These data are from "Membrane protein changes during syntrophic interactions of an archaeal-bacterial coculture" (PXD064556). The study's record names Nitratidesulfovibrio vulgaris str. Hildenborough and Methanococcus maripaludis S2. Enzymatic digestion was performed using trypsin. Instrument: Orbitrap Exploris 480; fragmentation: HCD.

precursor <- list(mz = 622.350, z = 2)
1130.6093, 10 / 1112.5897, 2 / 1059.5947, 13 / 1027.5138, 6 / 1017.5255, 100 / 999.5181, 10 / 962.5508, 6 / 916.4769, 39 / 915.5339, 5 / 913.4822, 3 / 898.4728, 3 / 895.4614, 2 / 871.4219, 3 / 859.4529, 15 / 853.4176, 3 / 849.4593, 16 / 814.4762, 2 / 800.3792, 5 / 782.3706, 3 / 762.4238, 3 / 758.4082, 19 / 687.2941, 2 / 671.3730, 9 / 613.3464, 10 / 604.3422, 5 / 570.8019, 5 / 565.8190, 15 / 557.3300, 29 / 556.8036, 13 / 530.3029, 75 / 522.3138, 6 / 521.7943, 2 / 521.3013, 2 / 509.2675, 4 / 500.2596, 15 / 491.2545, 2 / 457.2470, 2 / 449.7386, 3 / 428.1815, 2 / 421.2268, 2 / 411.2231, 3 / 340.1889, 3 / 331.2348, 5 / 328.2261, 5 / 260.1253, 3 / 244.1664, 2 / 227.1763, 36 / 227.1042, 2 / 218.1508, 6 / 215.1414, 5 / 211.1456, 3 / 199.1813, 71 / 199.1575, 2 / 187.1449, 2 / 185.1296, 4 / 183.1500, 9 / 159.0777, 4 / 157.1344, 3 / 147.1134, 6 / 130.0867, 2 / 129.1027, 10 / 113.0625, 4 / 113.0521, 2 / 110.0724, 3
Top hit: ILTGTSNPELAK
Confidence: near certain
Modified residues: none
Molecular formula: C54H94N14O19
Theoretical neutral mass: 1242.6820 Da
Bond coverage: 10 of 11
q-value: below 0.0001
Protein match: Ribose-phosphate pyrophosphokinase (prsA, Q72BQ9)
Organism: Nitratidesulfovibrio vulgaris
Measured neutral mass: 1242.685 Da
Order not shown by the fragments: P8-E9
Peak labels: 1017.5255 y10, 199.1813 a2, 916.4769 y9, 227.1763 b2, 557.3300 y5, 758.4082 y7, 859.4529 y8, 500.2596 y10-H2O^2+, 556.8036 y11-H2O^2+, 613.3464 precursor-H2O^2+, 999.5181 y10-H2O, 1130.6093 y11, 129.1027 y1-H2O, 671.3730 y6, 147.1134 y1, 218.1508 y2, 328.2261 b3, 215.1414 internal LT, 331.2348 y3, 159.0777 internal TG, 509.2675 y10^2+, 260.1253 internal TGT, 898.4728 y9-H2O, 449.7386 y9-H2O^2+, 411.2231 internal PELA, 340.1889 internal PEL, 130.0867 y1-NH3, 1112.5897 y11-H2O, 895.4614 b9-H2O, 187.1449 internal LT-CO, 421.2268 y8-H2O^2+, 428.1815 internal SNPE, 227.1042 internal PE
Probably co-isolated: IAPISSRPFQK/2 at m/z 622.36, with 185.1296 b2, 762.4238 y6, 849.4593 y7, 962.5508 y8, 1059.5947 y9